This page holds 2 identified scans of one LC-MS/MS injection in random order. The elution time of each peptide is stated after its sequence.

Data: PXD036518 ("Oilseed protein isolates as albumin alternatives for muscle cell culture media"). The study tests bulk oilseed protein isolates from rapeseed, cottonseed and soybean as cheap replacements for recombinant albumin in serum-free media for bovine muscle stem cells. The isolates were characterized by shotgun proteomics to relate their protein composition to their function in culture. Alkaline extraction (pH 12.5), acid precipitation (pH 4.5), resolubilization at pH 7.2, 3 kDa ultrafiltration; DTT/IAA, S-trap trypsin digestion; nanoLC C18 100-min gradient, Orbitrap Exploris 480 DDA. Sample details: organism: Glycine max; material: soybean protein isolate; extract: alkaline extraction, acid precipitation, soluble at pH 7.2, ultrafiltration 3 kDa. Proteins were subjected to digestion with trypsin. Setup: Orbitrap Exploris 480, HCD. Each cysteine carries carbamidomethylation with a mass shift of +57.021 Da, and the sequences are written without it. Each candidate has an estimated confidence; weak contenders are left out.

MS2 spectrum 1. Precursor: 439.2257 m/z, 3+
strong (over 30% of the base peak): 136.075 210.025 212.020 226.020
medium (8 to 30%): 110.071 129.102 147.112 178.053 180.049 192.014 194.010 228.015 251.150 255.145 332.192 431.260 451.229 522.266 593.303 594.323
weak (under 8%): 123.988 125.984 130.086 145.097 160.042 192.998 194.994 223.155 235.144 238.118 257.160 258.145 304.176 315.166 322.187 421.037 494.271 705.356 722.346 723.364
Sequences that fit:
- HLAEAAEYVGQK 99%
Assigned peaks: 147.11: y1; 332.19: y3; 431.26: y4; 594.32: y5; 723.36: y6; 251.15: b2; 322.19: b3; 451.23: b4; 522.27: b5; 593.30: b6; 722.35: b7; 129.10: y1-H2O; 130.09: y1-NH3; 257.16: y2-H2O; 258.15: y2-NH3; 315.17: y3-NH3; 705.36: y6-H2O; 304.18: b3-H2O; 223.16: a2; 494.27: a5; 110.07: H immonium; 136.08: Y immonium
RT: 33.7 min

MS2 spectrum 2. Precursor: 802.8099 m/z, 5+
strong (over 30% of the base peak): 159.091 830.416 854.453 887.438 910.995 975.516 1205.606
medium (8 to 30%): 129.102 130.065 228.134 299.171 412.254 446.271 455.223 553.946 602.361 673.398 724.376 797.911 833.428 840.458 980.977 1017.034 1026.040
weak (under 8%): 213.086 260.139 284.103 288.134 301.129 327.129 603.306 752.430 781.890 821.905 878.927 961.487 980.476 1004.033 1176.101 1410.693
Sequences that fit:
- LNALKPDNRIESEGGLIETWNPN[+0.9840]NKPFQCAGVALSR 85%
- LNALKPDNRIESEGGLIETWNPNN[+0.9840]KPFQCAGVALSR 15%
Assigned peaks (best match): 446.27: y4; 602.36: y6; 673.40: y7; 833.43: y8; 961.49: y9; 1205.61: y11; 603.31: y11^2; 724.38: y13^2; 781.89: y14^2; 830.42: y15^2; 553.95: y15^3; 887.44: y16^2; 980.48: y17^2; 228.13: b2; 299.17: b3; 412.25: b4; 752.43: b7; 797.91: b15^2; 854.45: b16^2; 911.00: b17^2; 975.52: b18^2; 1026.04: b19^2; 1176.10: b21^2; 821.91: y15-NH3^2; 878.93: y16-NH3^2; 1017.03: b19-H2O^2; 213.09: PD internal; 260.14: TW-CO internal; 288.13: TW internal; 301.13: WN internal; 327.13: PDN internal; 455.22: KPDN internal; 159.09: W immonium; 980.98: y17^2+i
RT: 51.8 min